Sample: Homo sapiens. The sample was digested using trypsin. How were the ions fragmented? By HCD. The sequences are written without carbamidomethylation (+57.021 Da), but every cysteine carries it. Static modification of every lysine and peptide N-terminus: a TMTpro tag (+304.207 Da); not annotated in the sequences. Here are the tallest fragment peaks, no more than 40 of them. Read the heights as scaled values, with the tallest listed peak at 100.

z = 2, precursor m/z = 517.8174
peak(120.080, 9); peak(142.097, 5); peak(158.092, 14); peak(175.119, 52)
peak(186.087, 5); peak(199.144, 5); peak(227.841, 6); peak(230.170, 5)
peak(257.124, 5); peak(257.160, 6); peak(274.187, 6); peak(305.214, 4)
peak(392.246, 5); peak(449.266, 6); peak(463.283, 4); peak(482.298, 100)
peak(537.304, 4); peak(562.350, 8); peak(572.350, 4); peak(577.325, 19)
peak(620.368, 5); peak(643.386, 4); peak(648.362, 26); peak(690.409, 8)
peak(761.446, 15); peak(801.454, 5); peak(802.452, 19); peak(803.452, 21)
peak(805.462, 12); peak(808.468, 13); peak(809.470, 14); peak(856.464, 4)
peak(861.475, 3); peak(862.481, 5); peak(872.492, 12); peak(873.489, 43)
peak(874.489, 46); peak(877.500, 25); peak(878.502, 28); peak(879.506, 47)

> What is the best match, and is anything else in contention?
SANALVR (prob. 99%)

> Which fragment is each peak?
m/z 158.092: y1-NH3
m/z 175.119: y1
m/z 257.124: internal ANA
m/z 257.160: y2-NH3
m/z 274.187: y2
m/z 305.214: whole tag
m/z 392.246: b1
m/z 463.283: b2
m/z 572.350: y5
m/z 577.325: b3
m/z 620.368: a4
m/z 643.386: y6
m/z 648.362: b4
m/z 761.446: b5

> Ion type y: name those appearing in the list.
y1, y2, y5 and y6.

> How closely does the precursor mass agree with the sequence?
m/z (calc) = 517.8175; error = -0.2 ppm.